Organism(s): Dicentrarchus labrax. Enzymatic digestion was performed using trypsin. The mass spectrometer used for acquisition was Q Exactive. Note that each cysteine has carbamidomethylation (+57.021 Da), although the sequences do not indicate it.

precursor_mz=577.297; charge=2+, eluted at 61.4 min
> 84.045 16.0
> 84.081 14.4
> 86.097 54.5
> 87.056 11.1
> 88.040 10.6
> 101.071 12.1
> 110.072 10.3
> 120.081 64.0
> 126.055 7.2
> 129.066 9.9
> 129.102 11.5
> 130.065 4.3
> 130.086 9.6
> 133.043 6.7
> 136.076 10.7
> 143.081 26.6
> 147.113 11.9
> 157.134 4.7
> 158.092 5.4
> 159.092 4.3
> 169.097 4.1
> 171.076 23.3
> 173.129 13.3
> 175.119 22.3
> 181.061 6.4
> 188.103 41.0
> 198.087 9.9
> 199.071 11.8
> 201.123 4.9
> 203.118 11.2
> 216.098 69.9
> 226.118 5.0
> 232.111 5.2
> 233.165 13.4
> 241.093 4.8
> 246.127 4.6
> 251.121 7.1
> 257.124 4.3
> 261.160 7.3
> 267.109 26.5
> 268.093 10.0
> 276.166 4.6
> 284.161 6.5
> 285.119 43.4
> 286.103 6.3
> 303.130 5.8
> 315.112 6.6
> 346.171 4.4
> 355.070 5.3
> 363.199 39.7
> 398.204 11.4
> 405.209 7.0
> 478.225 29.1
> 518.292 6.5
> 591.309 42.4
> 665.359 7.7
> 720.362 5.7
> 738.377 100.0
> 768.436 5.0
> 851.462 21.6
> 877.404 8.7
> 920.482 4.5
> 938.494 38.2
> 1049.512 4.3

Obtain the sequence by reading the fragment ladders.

The neutral mass is 1152.579 Da for the 2+ precursor at m/z 577.297.

Stepping through the y ions from the C-terminus, beginning from water plus a proton (19.018):
y1 175.119: +156.101 = R
y3 363.199: +188.080 = tentatively G + M, or S + T, order unknown
y4 478.225: +115.026 = a mass that would fit D
y5 591.309: +113.084 = L/I
y6 738.377: +147.068 = F
y7 851.462: +113.085 = L/I
y8 938.494: +87.032 = S
Remainder from the last y ion to MH+: 215.09 = tentatively N + T, or Q + S, order unknown

Reading from the N-terminal end, the b series starts at a proton (1.007):
b2 216.098: +215.091 = tentatively N + T, or Q + S, order unknown
b3 303.130: +87.032 = S

Putting the steps together: {215.091}SLFL{115.026}{188.080}R. This is not a full sequence. L stands for leucine or isoleucine, which have the same mass.

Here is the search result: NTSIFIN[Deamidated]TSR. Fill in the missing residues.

NT weighs 215.091, for the gap of 215.091.
N[Deamidated] weighs 115.027, for the gap of 115.026.
TS weighs 188.080, for the gap of 188.080.
The whole peptide comes to 1152.578 Da, against 1152.579 measured.

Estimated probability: 0.99
Marked peaks: 86.097 [Imm-L/I], 87.056 [a(1)], 120.081 [Imm-F], 158.092 [y(1)-NH3], 173.129 [internal SI-CO], 175.119 [y(1)], 188.103 [a(2)], 198.087 [b(2)-H2O], 199.071 [b(2)-NH3], 201.123 [internal SI], 216.098 [b(2)], 233.165 [internal IF-CO], 261.160 [internal IF], 285.119 [b(3)-H2O], 286.103 [b(3)-NH3], 303.130 [b(3)], 346.171 [y(3)-NH3], 363.199 [y(3)], 398.204 [b(4)-H2O], 478.225 [y(4)], 591.309 [y(5)], 720.362 [y(6)-H2O], 738.377 [y(6)], 851.462 [y(7)], 920.482 [y(8)-H2O], 938.494 [y(8)]